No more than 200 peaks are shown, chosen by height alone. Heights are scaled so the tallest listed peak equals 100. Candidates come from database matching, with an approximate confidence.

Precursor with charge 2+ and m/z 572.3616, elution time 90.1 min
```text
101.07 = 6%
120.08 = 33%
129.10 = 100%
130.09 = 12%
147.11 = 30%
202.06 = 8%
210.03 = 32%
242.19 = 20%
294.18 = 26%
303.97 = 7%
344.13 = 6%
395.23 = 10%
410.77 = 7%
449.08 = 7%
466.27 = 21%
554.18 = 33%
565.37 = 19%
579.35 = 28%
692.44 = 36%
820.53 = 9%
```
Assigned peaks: 101.07: imm Q | 120.08: imm F | 129.10: y1-H2O | 130.09: y1-NH3 | 147.11: y1 | 242.19: internal LK | 294.18: y2 | 395.23: y3 | 410.77: y7^2 | 466.27: y4 | 565.37: b5 | 579.35: y5 | 692.44: y6 | 820.53: y7
Call: [Gln->pyro-Glu]-QVLKIIATFK, almost certain
Theoretical neutral mass: 1142.7063 Da | Precursor error: +2.0 ppm | Explained intensity: 80% | Bond coverage: 7 of 9 | Protein match: YTH domain-containing family protein 3 (Ythdf3, Q8BYK6) | Organism: Mus musculus | Order not shown by the fragments: Q1-L3

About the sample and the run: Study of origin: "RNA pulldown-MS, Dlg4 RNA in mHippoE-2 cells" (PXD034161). The sample analysed here came from Mus musculus. Recorded for this sample: strain: mHippoE-2; material: hippocampal cell line lysate; extract: RNA pulldown, streptavidin-agarose, biotin elution. Peptides were produced with trypsin as the protease. Instrument used: Q Exactive HF.